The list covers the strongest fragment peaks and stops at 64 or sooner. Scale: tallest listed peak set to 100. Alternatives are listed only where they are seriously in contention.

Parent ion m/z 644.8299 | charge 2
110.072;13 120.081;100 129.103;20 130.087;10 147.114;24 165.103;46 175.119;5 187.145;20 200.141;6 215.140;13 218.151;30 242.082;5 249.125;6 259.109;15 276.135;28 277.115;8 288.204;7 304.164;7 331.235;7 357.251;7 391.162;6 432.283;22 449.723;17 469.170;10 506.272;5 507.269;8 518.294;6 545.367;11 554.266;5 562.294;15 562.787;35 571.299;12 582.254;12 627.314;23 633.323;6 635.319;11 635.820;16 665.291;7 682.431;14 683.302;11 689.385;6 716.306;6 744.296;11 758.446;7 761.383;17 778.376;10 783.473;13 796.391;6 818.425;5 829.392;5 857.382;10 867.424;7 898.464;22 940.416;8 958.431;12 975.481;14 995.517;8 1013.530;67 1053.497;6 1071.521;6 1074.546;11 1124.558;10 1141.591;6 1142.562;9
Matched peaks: 110.07 (imm H), 120.08 (imm F), 129.10 (y1-H2O), 130.09 (y1-NH3), 147.11 (y1), 187.15 (int. IT-CO), 200.14 (y2-H2O), 215.14 (int. IT), 218.15 (y2), 259.11 (b2-NH3), 276.14 (b2), 331.24 (y3), 391.16 (b3), 432.28 (y4), 469.17 (int. DDTH), 507.27 (y9²⁺), 545.37 (y5), 562.29 (y10-H2O²⁺), 562.79 (y10-NH3²⁺), 571.30 (y10²⁺), 635.82 (precursor-H2O²⁺), 682.43 (y6), 716.31 (a6), 744.30 (b6), 783.47 (y7), 829.39 (a7), 857.38 (b7), 940.42 (b8-H2O), 958.43 (b8), 995.52 (y9-H2O), 1013.53 (y9), 1053.50 (b9-H2O), 1071.52 (b9), 1141.59 (y10), 1142.56 (b10)
Best hit: FQDDTHITIAK
P(correct): 0.90
Mods: none; Chemical formula: C57H89N15O19; Calculated mass: 1287.6459 Da; Precursor error: -0.5 ppm; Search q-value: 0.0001; Protein match: Carbon monoxide dehydrogenase (SAMN02745219_00985, A0A1M6DNM0); Order taken from the database: none

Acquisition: Species: Desulfofundulus sp. TPOSR. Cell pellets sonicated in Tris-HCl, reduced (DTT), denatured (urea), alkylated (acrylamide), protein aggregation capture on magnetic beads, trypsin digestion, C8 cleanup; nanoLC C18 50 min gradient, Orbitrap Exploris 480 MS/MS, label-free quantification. Experimental condition: strain: TPOSR (DSM 110707); genome: GCF_011393055.1; material: cells; treatment: lactate (20 mM) as electron donor; time: mid-exponential phase. Digestion protease: trypsin. The spectra come from Orbitrap Exploris 480, and fragmentation was by HCD.